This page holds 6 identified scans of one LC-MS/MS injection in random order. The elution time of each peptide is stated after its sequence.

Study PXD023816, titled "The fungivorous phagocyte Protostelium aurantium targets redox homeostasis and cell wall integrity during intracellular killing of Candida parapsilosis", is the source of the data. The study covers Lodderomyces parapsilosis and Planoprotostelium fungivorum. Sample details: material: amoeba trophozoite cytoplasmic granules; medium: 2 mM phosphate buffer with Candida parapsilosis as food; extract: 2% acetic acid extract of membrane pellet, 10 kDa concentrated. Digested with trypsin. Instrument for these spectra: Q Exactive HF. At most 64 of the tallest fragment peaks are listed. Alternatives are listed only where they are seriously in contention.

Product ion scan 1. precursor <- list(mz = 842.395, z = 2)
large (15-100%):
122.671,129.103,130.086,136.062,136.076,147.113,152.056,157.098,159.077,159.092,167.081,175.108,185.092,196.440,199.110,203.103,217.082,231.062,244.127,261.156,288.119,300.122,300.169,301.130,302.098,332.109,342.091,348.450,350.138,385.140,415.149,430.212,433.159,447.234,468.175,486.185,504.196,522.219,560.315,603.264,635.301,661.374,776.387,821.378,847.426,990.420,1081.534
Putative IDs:
1) TTDDAVAYADTLWNK (0.99)
Fragment annotation:
mz,ion
447.234,y3
185.092,b2-H2O
261.156,y2
130.086,y1-NH3
332.109,internal-TDD
136.076,imm Y
175.108,a2
302.098,internal-DDA
203.103,b2
159.092,imm W
129.103,y1-H2O
217.082,internal-TD
433.159,b4
1081.534,y9
504.196,b5
415.149,b4-H2O
560.315,y4
288.119,internal-ADT
231.062,internal-DD
661.374,y5
486.185,b5-H2O
430.212,y3-NH3
300.122,b3-H2O
301.130,internal-WN
244.127,y2-NH3
776.387,y6
847.426,y7
147.113,y1
300.169,internal-LW
603.264,b6
RT: 57.4 min

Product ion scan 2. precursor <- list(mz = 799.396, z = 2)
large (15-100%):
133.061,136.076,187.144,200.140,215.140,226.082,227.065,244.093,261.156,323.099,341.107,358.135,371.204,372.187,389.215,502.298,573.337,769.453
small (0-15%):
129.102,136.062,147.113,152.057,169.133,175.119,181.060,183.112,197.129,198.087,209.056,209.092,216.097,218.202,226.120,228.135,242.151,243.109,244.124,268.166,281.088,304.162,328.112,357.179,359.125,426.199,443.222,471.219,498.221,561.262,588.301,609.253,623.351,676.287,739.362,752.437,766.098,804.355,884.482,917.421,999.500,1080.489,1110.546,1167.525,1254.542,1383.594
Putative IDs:
1) DQNIQDDPVALQNK (0.99)
Fragment annotation:
mz,ion
244.093,b2
358.135,b3
769.453,y7
573.337,y5
261.156,y2
372.187,y3-NH3
502.298,y4
341.107,b3-NH3
200.140,internal-NI-CO
227.065,b2-NH3
371.204,y3-H2O
226.082,b2-H2O
389.215,y3
1110.546,y10-NH3
129.102,y1-H2O
169.133,internal-PV-CO
471.219,b4
243.109,internal-QN
999.500,y9
228.135,internal-NI
268.166,internal-PVA
884.482,y8
147.113,y1
242.151,internal-IQ
443.222,a4
623.351,internal-PVALQN
216.097,a2
197.129,internal-PV
328.112,internal-DDP
357.179,internal-IQD
RT: 36.7 min

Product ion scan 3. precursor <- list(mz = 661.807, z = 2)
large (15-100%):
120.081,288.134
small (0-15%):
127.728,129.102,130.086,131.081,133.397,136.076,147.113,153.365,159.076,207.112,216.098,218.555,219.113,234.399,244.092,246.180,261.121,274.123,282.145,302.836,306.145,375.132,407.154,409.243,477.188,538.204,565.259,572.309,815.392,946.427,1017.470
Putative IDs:
1) ASFAMNEYYVK (0.99)
Fragment annotation:
mz,ion
120.081,imm F
288.134,b3-H2O
136.076,imm Y
147.113,y1
407.154,internal-NEY
409.243,y3
129.102,y1-H2O
130.086,y1-NH3
572.309,y4
306.145,b3
244.092,internal-NE
246.180,y2
216.098,internal-NE-CO
131.081,a2
375.132,internal-MNE
946.427,y7
1017.470,y8
159.076,b2
815.392,y6
219.113,internal-FA
RT: 47.1 min

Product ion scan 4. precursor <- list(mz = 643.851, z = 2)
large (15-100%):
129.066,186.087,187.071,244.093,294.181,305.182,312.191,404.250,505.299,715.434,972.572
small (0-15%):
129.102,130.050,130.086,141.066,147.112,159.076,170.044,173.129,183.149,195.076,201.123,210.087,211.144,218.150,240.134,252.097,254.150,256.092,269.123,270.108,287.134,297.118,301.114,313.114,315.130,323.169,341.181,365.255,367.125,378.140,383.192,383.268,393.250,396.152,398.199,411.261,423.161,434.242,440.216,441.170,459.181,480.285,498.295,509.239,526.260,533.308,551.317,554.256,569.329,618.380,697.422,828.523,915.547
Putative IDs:
1) AGGEGSIPLTVSAK (0.99)
Fragment annotation:
mz,ion
715.434,y7
187.071,internal-GE
305.182,y3
312.191,internal-PLT
244.093,internal-GGE
294.181,internal-PLT-H2O
186.087,b3
505.299,y5
404.250,y4
129.066,b2
972.572,y10
211.144,internal-IP
141.066,internal-SA-H2O
147.112,y1
183.149,internal-IP-CO
441.170,b6-H2O
828.523,y8
287.134,a4
301.114,internal-GGEG
218.150,y2
159.076,internal-SA
315.130,b4
129.102,y1-H2O
411.261,internal-SIPL
498.295,internal-PLTVS
915.547,y9
697.422,y7-H2O
201.123,y2-NH3
297.118,b4-H2O
618.380,y6
569.329,internal-PLTVSA
130.086,y1-NH3
554.256,b7-H2O
459.181,b6
RT: 39.1 min

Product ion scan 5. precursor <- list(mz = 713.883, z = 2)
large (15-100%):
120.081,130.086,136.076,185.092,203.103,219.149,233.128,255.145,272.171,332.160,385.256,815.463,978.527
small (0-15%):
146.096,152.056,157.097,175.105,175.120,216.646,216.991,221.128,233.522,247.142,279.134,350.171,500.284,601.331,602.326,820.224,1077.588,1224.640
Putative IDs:
1) TTFVYTITDLPR (0.99)
Fragment annotation:
mz,ion
120.081,imm F
978.527,y8
332.160,b3-H2O
385.256,y3
185.092,b2-H2O
815.463,y7
219.149,internal-FV-CO
203.103,b2
255.145,y2-NH3
272.171,y2
136.076,imm Y
601.331,y5
175.120,y1
1077.588,y9
175.105,a2
500.284,y4
247.142,internal-FV
350.171,b3
RT: 60.4 min

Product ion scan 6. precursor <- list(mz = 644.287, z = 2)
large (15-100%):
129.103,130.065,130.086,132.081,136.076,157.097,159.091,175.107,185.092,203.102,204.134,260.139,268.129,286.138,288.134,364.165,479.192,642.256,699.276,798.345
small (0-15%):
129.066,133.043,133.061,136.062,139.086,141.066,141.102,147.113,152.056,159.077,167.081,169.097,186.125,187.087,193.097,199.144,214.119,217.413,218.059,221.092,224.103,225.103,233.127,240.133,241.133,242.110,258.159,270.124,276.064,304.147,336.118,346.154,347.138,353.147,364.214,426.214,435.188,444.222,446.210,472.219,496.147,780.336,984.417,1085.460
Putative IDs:
1) TTTWVGYDC(cam)GK (0.99)
Fragment annotation:
mz,ion
699.276,y6
364.165,y3
185.092,b2-H2O
159.091,imm W
130.086,y1-NH3
798.345,y7
479.192,y4
260.139,internal-TW-CO
286.138,b3-H2O
288.134,internal-TW
175.107,a2
204.134,y2
136.076,imm Y
157.097,internal-VG
203.102,b2
129.103,y1-H2O
642.256,y5
147.113,y1
984.417,y8
336.118,internal-GYD
133.043,imm C(cam)
193.097,internal-GY-CO
270.124,internal-TW-H2O
347.138,y3-NH3
472.219,b4-H2O
221.092,internal-GY
304.147,b3
346.154,y3-H2O
435.188,internal-VGYD
186.125,y2-H2O
1085.460,y9
218.059,internal-C(cam)G
276.064,internal-DC(cam)
444.222,internal-TWVG
780.336,y7-H2O
496.147,internal-GYDC(cam)
RT: 35.4 min